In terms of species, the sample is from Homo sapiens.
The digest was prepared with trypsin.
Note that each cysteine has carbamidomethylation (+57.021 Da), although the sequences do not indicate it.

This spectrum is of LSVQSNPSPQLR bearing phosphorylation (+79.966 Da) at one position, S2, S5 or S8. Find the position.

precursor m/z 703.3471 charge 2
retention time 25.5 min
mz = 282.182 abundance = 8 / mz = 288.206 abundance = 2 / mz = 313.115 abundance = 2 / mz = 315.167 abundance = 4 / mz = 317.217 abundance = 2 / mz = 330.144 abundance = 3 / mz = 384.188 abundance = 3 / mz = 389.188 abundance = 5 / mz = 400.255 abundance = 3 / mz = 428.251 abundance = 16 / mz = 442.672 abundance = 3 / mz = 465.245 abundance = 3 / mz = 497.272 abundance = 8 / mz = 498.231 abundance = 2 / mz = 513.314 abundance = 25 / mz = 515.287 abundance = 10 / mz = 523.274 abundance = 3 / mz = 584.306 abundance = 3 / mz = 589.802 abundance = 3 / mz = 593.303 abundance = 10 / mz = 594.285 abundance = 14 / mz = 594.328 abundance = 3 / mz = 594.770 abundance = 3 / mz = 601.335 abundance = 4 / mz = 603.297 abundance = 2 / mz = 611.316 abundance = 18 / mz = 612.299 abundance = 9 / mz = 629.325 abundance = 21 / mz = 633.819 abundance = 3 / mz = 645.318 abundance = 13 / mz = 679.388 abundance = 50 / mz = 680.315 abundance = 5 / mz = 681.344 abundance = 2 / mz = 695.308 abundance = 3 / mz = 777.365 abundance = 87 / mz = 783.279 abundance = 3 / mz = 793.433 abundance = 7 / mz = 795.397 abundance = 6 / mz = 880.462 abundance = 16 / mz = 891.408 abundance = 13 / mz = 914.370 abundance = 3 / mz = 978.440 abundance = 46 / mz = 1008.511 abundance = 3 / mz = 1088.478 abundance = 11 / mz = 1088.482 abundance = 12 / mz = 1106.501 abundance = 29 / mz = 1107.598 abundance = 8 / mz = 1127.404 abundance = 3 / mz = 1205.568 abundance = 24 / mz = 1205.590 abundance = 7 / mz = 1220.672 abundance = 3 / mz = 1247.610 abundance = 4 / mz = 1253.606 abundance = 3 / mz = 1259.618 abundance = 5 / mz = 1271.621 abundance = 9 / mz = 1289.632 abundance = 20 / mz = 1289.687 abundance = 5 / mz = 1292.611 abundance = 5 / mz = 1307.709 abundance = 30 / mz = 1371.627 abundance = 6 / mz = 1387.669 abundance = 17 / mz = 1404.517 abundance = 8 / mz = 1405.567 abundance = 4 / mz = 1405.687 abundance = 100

Evidence: b6 at 629.325, y6 at 777.365 and y7 at 891.408. Fits S8. Does not fit S5. Evidence: y6 at 777.365, y8 at 978.440 and y9 at 1106.501. Fits S8. Does not fit S2. The site turns out to be S8: LSVQSNPS(+79.97)PQLR.

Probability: 0.99
Peak annotations: b3-H2O = 282.182 | y2 = 288.206 | int. SVQ = 315.167 | int. QSN = 330.144 | y6(2+) = 389.188 | a4 = 400.255 | b4 = 428.251 | b5-H2O = 497.272 | y4 = 513.314 | b5 = 515.287 | y10-H2O(2+) = 594.285 | y10-NH3(2+) = 594.770 | a6 = 601.335 | y10(2+) = 603.297 | b6-H2O = 611.316 | b6-NH3 = 612.299 | b6 = 629.325 | y6-H3PO4 = 679.388 | y5 = 680.315 | y6 = 777.365 | y7-H3PO4 = 793.433 | b8-H3PO4 = 795.397 | y8-H3PO4 = 880.462 | y7 = 891.408 | y8 = 978.440 | y9-H3PO4 = 1008.511 | y9-H2O = 1088.482 | y9 = 1106.501 | y10-H3PO4 = 1107.598 | y10 = 1205.568 | y11 = 1292.611 | prec = 1405.687